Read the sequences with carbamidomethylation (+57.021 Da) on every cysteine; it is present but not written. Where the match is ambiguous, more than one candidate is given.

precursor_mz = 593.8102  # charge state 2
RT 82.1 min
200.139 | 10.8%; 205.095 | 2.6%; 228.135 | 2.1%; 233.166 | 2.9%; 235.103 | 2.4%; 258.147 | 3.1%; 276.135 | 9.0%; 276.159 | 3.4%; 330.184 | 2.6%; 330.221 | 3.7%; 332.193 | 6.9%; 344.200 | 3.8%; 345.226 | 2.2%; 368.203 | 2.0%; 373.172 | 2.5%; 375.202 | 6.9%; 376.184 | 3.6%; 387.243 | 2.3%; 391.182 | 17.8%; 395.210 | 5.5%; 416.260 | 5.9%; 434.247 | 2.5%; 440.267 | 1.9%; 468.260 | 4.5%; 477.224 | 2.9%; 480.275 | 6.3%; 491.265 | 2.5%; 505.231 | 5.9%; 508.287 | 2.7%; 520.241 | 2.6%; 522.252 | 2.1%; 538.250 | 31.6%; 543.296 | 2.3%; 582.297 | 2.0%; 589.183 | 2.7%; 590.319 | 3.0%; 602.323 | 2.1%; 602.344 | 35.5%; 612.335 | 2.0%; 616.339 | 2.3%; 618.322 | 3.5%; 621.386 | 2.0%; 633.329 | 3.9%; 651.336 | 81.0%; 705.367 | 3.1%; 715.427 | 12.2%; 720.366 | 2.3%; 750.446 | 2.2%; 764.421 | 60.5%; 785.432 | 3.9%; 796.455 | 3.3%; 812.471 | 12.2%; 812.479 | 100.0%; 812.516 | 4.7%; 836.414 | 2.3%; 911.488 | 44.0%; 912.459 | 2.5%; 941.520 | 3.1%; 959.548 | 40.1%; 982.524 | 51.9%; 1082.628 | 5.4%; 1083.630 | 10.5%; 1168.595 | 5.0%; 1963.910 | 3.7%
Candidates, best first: {"GFAFILFDEK": "99%"}
Mods: none | Cleavages seen: 7 of 9
Fragment annotation: {"b2": 205.095, "y2-H2O": 258.147, "b3": 276.135, "y2": 276.159, "y3-H2O": 373.172, "y3": 391.182, "LFDE internal": 505.231, "y4-H2O": 520.241, "y4": 538.250, "y5-H2O": 633.329, "y5": 651.336, "y6": 764.421, "y7": 911.488, "y8": 982.524}

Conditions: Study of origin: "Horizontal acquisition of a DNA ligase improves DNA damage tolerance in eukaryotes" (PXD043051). The sample material stems from Adineta vaga. Sample conditions: material: whole animal soluble protein extract. Protease: trypsin. Spectrometer: timsTOF Pro.